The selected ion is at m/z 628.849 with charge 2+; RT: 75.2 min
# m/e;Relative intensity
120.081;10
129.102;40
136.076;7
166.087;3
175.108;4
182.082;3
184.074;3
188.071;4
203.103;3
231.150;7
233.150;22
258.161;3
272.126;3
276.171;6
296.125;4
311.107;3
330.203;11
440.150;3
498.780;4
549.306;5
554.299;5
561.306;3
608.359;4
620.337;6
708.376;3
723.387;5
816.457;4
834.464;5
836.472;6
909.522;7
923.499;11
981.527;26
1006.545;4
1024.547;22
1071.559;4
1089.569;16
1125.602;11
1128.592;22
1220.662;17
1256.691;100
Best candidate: KFFGKDISTTL
Certainty: almost certain, 99%
Modified residues: none | Chemical formula: C59H93N13O17 | Theoretical neutral mass: 1255.6812 Da | Matched intensity: 63% | Cleavages seen: 9 of 10 | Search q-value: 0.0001 | Species: Homo sapiens
Fragment annotation:
233.15,y2 +TL
834.46,y8
981.53,y9 +F
1128.59,y10 +F
276.17,b2 +KF
608.36,b5 +FGK
723.39,b6 +D
836.47,b7 +I
923.50,b8 +S
1024.55,b9 +T
1125.60,b10 +T
816.46,y8-H2O
258.16,b2-H2O
1006.55,b9-H2O
554.30,b10-H2O++
620.34,parent-NH3++
1256.69,parent
120.08,Imm-F

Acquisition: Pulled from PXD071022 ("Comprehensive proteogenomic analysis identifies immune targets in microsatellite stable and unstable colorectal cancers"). Sample organism: Homo sapiens. Digestion enzyme: none used. Run on Orbitrap Ascend.